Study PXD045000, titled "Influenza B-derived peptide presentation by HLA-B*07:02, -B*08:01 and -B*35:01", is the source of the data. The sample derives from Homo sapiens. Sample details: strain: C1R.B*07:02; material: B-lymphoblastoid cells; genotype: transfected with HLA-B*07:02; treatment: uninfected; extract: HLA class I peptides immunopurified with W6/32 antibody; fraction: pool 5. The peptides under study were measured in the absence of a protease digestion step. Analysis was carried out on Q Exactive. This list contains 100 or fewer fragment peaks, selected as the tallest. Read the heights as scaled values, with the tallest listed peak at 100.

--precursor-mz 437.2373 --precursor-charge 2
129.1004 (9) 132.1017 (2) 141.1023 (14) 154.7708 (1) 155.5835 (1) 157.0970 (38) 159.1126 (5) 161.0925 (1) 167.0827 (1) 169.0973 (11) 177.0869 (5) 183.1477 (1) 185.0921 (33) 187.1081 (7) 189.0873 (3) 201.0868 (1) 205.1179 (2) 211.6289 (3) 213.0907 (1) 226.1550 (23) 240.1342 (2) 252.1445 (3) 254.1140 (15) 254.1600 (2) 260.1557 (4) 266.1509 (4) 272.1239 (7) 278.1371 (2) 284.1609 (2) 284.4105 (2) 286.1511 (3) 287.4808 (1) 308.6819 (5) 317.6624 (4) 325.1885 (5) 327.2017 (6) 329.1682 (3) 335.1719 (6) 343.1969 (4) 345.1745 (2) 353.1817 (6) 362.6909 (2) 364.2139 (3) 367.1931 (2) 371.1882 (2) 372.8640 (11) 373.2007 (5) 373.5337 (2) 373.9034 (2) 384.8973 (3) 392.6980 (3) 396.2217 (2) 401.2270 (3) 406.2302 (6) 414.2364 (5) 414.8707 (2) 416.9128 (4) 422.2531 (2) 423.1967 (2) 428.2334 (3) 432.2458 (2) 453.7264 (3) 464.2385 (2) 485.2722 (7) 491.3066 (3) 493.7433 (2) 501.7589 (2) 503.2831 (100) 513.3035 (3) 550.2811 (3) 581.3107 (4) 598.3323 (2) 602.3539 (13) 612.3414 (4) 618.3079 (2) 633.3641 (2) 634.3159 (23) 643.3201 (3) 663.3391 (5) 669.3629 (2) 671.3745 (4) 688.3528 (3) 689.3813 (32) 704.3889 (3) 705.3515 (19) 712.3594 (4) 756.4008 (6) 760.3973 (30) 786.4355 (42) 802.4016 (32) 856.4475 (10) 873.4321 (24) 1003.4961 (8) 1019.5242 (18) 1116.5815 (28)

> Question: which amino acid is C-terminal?
Alanine, written A.

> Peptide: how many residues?
A total of 9 residues.

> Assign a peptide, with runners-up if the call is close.
SPSVPKTSA (very strong, 99%)

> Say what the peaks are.
m/z 177.09: y(2)
m/z 278.14: y(3)
m/z 406.23: y(4)
m/z 503.28: y(5)
m/z 252.14: y(5) 2+
m/z 602.35: y(6)
m/z 689.38: y(7)
m/z 786.44: y(8)
m/z 185.09: b(2)
m/z 272.12: b(3)
m/z 371.19: b(4)
m/z 485.27: y(5)-H2O
m/z 671.37: y(7)-H2O
m/z 167.08: b(2)-H2O
m/z 254.11: b(3)-H2O
m/z 353.18: b(4)-H2O
m/z 157.10: a(2)
m/z 343.20: a(4)
m/z 428.23: prec-H2O 2+
m/z 159.11: int. SV-CO
m/z 161.09: int. TS-CO
m/z 169.10: int. SV-H2O
m/z 187.11: int. SV
m/z 189.09: int. TS
m/z 226.16: int. PK
m/z 266.15: int. PSV-H2O
m/z 284.16: int. PSV
m/z 327.20: int. PKT
m/z 414.24: int. PKTS

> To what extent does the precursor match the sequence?
The calculated m/z is 437.2374, so the error is -0.3 ppm.